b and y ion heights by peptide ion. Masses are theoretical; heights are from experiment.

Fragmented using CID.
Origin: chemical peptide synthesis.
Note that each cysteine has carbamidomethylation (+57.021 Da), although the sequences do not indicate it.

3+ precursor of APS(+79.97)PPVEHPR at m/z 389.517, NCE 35
(169.0972, 28) "b2+"
(175.1190, 7) "y1+"
(205.1190, 7) "y3++"
(272.1717, 24) "y2+"
(336.0955, 24) "b3+"
(367.7008, 38) "y6++"
(409.2306, 14) "y3+"
(416.2272, 100) "y7++"
(448.1891, 7) "b8++"
(496.7155, 3) "b9++"
(499.7264, 34) "y8++"
(530.2010, 3) "b5+"
(538.2732, 17) "y4+"
(548.2528, 10) "y9++"
(629.2695, 3) "b6+"

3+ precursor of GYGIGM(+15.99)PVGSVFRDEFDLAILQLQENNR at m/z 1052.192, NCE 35
(403.2048, 8) "y3+"
(507.7700, 1) "y8++"
(532.2474, 25) "y4+"
(564.3120, 2) "y9++"
(595.2545, 4) "b6+"
(599.8306, 1) "y10++"
(656.3726, 2) "y11++"
(660.3060, 46) "y5+"
(692.3073, 1) "b7+"
(726.8506, 5) "b14++"
(773.3900, 48) "y6+"
(791.3756, 9) "b8+"
(848.3971, 4) "b9+"
(851.9416, 1) "y14++"
(864.9061, 2) "b16++"
(901.4486, 60) "y7+"
(909.4550, 2) "y15++"
(922.4196, 14) "b17++"
(935.4291, 4) "b10+"
(978.9617, 7) "b18++"
(987.5056, 6) "y16++"
(1014.5327, 100) "y8+"
(1034.4976, 9) "b11+"
(1071.0222, 32) "b20++"
(1110.5740, 8) "y18++"
(1127.6167, 66) "y9+"
(1154.0901, 6) "y19++"
(1181.5659, 4) "b12+"
(1182.6007, 26) "y20++"
(1191.5935, 41) "b22++"
(1198.6538, 15) "y10+"
(1232.1350, 4) "y21++"
(1248.1356, 48) "b23++"
(1280.6614, 52) "y22++"
(1311.7379, 13) "y11+"
(1337.6671, 3) "b13+"
(1354.1791, 9) "y23++"
(1376.6862, 21) "b25++"
(1382.6898, 20) "y24++"
(1426.7649, 3) "y12+"
(1433.7076, 12) "b26++"
(1439.2318, 1) "y25++"
(1452.6940, 1) "b14+"
(1467.7426, 2) "y26++"
(1490.7291, 7) "b27++"
(1549.2742, 1) "y27++"
(1573.8333, 2) "y13+"
(1581.7366, 2) "b15+"

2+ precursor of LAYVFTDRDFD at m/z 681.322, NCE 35
(281.1132, 4) "y2+"
(334.1377, 4) "y5++"
(348.1918, 20) "b3+"
(396.1401, 3) "y3+"
(447.2602, 15) "b4+"
(458.1958, 1) "y7++"
(483.7558, 1) "b8++"
(507.7300, 2) "y8++"
(541.2693, 14) "b9++"
(552.2413, 10) "y4+"
(589.2617, 28) "y9++"
(594.3286, 16) "b5+"
(614.8035, 100) "b10++"
(624.7802, 18) "y10++"
(667.2682, 13) "y5+"
(695.3763, 4) "b6+"
(768.3159, 35) "y6+"
(810.4033, 4) "b7+"
(915.3843, 82) "y7+"
(966.5043, 9) "b8+"
(1014.4527, 22) "y8+"
(1081.5312, 21) "b9+"
(1177.5160, 13) "y9+"
(1228.5997, 2) "b10+"
(1248.5531, 1) "y10+"

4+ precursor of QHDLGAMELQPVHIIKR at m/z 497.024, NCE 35
(175.1190, 2) "y1+"
(288.1922, 4) "y7+++"
(303.2139, 8) "y2+"
(311.6508, 2) "b6++"
(330.8784, 4) "y8+++"
(333.7241, 2) "y5++"
(368.5731, 26) "y9+++"
(377.1711, 4) "b7++"
(381.1517, 2) "b3+"
(383.2583, 2) "y6++"
(411.5873, 13) "y10+++"
(416.2980, 2) "y3+"
(431.7847, 100) "y7++"
(441.6924, 10) "b8++"
(455.2675, 73) "y11+++"
(478.9465, 23) "y12+++"
(486.2383, 20) "b13+++"
(529.3820, 1) "y4+"
(535.6484, 5) "y14+++"
(551.2573, 3) "b5+"
(552.3560, 69) "y9++"
(562.2637, 7) "b10++"
(573.9907, 5) "y15+++"
(604.3259, 22) "b16+++"
(616.8773, 69) "y10++"
(619.6769, 2) "y16+++"
(622.2944, 19) "b6+"
(660.3243, 2) "b12++"
(666.4410, 1) "y5+"
(682.3976, 33) "y11++"
(717.9161, 3) "y12++"
(746.4269, 3) "y13++"
(753.3348, 5) "b7+"
(862.5621, 3) "y7+"
(882.3774, 5) "b8+"

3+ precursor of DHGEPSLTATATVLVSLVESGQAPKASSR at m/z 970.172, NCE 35
(310.1146, 2) "b3+"
(420.2201, 1) "y4+"
(439.1572, 10) "b4+"
(623.2420, 2) "b6+"
(645.3679, 8) "y6+"
(665.3597, 1) "y13++"
(697.3515, 3) "b14++"
(708.8757, 2) "y14++"
(716.4050, 5) "y7+"
(736.3260, 2) "b7+"
(746.8857, 2) "b15++"
(790.4017, 2) "b16++"
(814.9520, 1) "y16++"
(837.3737, 3) "b8+"
(844.4636, 3) "y8+"
(846.9438, 2) "b17++"
(864.4861, 2) "y17++"
(896.4780, 2) "b18++"
(901.4850, 5) "y9+"
(908.4108, 3) "b9+"
(915.0100, 2) "y18++"
(960.9993, 2) "b19++"
(988.5170, 6) "y10+"
(1001.0524, 5) "y20++"
(1004.5153, 2) "b20++"
(1009.4585, 2) "b10+"
(1033.0260, 1) "b21++"
(1036.5709, 6) "y21++"
(1080.4956, 2) "b11+"
(1087.0947, 9) "y22++"
(1117.5596, 6) "y11+"
(1132.5739, 1) "b23++"
(1143.6368, 4) "y23++"
(1181.5433, 1) "b12+"
(1187.1528, 4) "y24++"
(1216.6281, 7) "y12+"
(1235.6792, 100) "y25++"
(1245.1477, 2) "b25++"
(1280.6117, 2) "b13+"
(1300.2006, 7) "y26++"
(1328.7112, 36) "y27++"
(1329.7122, 18) "y13+"
(1367.6984, 2) "b28++"
(1416.7441, 4) "y14+"
(1492.7642, 1) "b15+"
(1628.8966, 2) "y16+"

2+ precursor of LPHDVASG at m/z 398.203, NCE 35
(163.0713, 48) "y2+"
(211.1441, 3) "b2+"
(234.1084, 10) "y3+"
(281.6528, 3) "b5++"
(317.1714, 3) "b6++"
(333.1768, 3) "y4+"
(341.6614, 3) "y7++"
(348.2030, 3) "b3+"
(360.6874, 29) "b7++"
(463.2299, 5) "b4+"
(562.2984, 21) "b5+"
(633.3355, 100) "b6+"
(682.3155, 3) "y7+"
(720.3675, 9) "b7+"

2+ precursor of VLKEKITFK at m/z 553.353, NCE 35
(213.1598, 7) "b2+"
(294.1812, 9) "y2+"
(341.2547, 5) "b3+"
(395.2289, 12) "y3+"
(406.7657, 2) "b7++"
(447.2764, 100) "y7++"
(470.2973, 15) "b4+"
(480.2999, 11) "b8++"
(503.8184, 75) "y8++"
(508.3130, 12) "y4+"
(598.3923, 6) "b5+"
(636.4079, 22) "y5+"
(711.4763, 6) "b6+"
(765.4505, 51) "y6+"
(812.5240, 8) "b7+"
(893.5455, 40) "y7+"
(959.5924, 16) "b8+"
(1006.6295, 2) "y8+"